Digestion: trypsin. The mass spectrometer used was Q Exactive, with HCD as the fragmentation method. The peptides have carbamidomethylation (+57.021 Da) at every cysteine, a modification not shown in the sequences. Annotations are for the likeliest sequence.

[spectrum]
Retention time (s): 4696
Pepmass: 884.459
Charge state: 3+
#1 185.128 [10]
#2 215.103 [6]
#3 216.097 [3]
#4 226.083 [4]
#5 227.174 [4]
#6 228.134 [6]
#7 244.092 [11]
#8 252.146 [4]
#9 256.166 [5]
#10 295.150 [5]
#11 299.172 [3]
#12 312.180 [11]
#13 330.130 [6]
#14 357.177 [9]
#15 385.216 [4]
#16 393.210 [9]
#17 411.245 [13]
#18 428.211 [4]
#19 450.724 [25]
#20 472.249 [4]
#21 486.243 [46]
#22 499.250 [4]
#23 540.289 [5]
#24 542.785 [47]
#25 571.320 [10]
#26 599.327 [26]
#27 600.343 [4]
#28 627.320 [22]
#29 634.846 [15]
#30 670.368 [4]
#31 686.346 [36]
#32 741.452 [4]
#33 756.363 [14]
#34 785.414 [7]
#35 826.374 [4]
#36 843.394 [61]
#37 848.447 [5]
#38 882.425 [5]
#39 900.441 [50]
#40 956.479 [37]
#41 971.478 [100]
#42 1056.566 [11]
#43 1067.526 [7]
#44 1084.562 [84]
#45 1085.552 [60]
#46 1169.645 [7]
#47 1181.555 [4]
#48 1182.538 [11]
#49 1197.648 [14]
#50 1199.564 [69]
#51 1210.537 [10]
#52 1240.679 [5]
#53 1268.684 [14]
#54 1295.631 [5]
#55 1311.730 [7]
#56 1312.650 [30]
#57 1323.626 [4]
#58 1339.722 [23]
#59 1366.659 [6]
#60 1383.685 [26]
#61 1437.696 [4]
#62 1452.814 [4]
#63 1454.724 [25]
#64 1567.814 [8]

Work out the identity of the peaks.
971.48  b9
1084.56  b10
1199.56  y10
843.39  y7
900.44  b8
542.79  b10 2+
486.24  b9 2+
956.48  y8
686.35  b6
1312.65  y11
599.33  b11 2+
1383.69  y12
450.72  b8 2+
1454.72  y13
1339.72  b13
627.32  y5
634.85  b12 2+
1197.65  b11
756.36  y6
1268.68  b12
411.25  y3
1182.54  y10-NH3
1056.57  a10
244.09  int. NE
312.18  y2
571.32  b5
185.13  int. AL
393.21  b7 2+
357.18  int. INE
1567.81  y14
785.41  b7
1067.53  b10-NH3
1311.73  a13
1169.65  a11
215.10  int. VD
1366.66  y12-NH3
228.13  int. IN
330.13  int. DVD
540.29  y4
882.43  b8-H2O
256.17  int. LAA
295.15  y2-NH3
1295.63  y11-NH3
848.45  b16 2+
1452.81  b14
1437.70  y13-NH3
1181.56  y10-H2O
227.17  int. LL
472.25  b4
226.08  int. NE-H2O
428.21  int. AINE
826.37  y7-NH3
385.22  b3
670.37  b13 2+
299.17  int. AIN
216.10  int. NE-CO

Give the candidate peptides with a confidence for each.
REVSVDVDALLAAINEISESEVHR 0.99

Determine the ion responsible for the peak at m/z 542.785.
mz=542.785; ion=b10 2+; description=the first 10 residues (REVSVDVDAL), charge 2+

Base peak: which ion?
The annotation at m/z 971.478 is b9, which stands for the first 9 residues (REVSVDVDA), charge 1+.

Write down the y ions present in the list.
y2, y3, y4, y5, y6, y7, y8, y10, y11, y12, y13 and y14.

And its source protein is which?
Uncharacterized protein YodD (yodD, P64519), residues 13 to 36.